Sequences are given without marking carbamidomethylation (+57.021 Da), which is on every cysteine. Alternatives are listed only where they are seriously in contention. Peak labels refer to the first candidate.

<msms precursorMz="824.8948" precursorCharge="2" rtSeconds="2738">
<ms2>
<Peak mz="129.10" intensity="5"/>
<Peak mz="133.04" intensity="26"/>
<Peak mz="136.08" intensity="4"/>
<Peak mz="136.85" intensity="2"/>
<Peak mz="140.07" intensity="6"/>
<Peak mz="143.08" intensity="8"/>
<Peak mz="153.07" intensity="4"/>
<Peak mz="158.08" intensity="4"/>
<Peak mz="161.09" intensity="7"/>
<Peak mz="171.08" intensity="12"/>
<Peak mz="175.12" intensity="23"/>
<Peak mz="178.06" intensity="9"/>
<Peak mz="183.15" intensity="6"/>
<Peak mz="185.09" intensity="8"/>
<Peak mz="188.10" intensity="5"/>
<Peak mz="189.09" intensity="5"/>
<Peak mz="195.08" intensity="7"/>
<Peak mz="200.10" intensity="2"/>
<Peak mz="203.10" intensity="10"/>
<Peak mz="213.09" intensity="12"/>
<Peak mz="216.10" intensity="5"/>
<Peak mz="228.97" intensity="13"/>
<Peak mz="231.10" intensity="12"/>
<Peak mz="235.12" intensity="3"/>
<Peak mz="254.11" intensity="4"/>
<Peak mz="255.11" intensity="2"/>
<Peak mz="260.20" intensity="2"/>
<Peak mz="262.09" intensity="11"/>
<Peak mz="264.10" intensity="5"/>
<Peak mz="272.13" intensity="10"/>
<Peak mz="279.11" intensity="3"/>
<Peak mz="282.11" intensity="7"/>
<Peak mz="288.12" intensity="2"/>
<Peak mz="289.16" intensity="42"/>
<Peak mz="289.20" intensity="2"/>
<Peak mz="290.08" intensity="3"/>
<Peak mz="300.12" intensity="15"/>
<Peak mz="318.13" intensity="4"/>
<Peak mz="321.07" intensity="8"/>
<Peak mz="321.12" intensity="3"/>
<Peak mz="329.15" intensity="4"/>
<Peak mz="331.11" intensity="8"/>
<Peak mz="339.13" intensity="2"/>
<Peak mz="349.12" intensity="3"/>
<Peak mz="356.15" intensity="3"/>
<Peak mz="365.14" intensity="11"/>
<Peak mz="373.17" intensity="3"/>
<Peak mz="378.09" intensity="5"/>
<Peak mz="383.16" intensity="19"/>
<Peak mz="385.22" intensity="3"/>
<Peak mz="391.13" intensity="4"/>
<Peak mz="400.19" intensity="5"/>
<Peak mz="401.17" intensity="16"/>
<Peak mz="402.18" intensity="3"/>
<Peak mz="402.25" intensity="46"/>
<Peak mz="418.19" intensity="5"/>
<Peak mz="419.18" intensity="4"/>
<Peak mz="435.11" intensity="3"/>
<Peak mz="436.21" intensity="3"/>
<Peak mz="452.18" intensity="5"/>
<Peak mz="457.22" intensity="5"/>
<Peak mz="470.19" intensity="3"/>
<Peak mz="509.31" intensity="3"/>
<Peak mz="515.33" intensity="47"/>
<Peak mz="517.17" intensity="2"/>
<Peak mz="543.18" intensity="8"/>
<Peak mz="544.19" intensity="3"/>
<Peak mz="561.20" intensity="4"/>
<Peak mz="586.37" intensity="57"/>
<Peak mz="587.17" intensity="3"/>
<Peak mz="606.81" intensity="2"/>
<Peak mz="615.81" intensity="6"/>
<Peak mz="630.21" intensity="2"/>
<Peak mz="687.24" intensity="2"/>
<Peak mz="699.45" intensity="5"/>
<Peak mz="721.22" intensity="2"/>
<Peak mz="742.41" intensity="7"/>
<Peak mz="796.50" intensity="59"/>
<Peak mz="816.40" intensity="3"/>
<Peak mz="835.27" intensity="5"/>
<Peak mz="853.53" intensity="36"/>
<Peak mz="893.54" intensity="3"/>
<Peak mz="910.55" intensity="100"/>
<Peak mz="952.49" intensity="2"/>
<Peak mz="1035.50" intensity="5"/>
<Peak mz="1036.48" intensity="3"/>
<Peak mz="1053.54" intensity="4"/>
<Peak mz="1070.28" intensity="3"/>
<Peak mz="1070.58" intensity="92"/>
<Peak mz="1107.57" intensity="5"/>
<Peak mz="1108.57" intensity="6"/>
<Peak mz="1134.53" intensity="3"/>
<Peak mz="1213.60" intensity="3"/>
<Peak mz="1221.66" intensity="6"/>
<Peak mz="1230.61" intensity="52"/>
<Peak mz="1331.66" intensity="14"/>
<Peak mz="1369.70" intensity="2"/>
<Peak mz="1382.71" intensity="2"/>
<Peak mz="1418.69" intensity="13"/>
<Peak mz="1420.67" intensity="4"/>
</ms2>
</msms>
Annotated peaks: [(910.55, "y9"), (1070.58, "y10"), (796.50, "y7"), (586.37, "y5"), (1230.61, "y11"), (515.33, "y4"), (402.25, "y3"), (289.16, "y2"), (853.53, "y8"), (133.04, "immonium C(cam)"), (175.12, "y1"), (401.17, "b4-H2O"), (300.12, "b3-H2O"), (1331.66, "y12"), (1418.69, "y13"), (171.08, "internal TS-H2O"), (231.10, "b2"), (213.09, "b2-H2O"), (262.09, "internal TC"), (203.10, "a2"), (272.13, "y2-NH3"), (321.07, "internal CC"), (331.11, "internal STC-H2O"), (161.09, "internal TS-CO"), (615.81, "y11^2+"), (699.45, "y6"), (378.09, "internal CCG"), (189.09, "internal TS"), (835.27, "b8-H2O"), (318.13, "b3"), (561.20, "b5-H2O"), (1053.54, "y10-NH3"), (349.12, "internal STC"), (385.22, "y3-NH3"), (435.11, "internal CCGG"), (721.22, "b6-H2O")]
Putative IDs:
#1 ETSTCCGGPIALINR (prob. 0.99)
Precursor mass error: +2.5 ppm | Matched intensity: 73% | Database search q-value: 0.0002 | Order not fixed by the main ion series: E1-T2

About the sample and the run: Experimental condition: organism: Metallosphaera javensis; material: whole cells; treatment: none (host monoculture). Digested with trypsin. Instrument and fragmentation method: Orbitrap Exploris 480, HCD.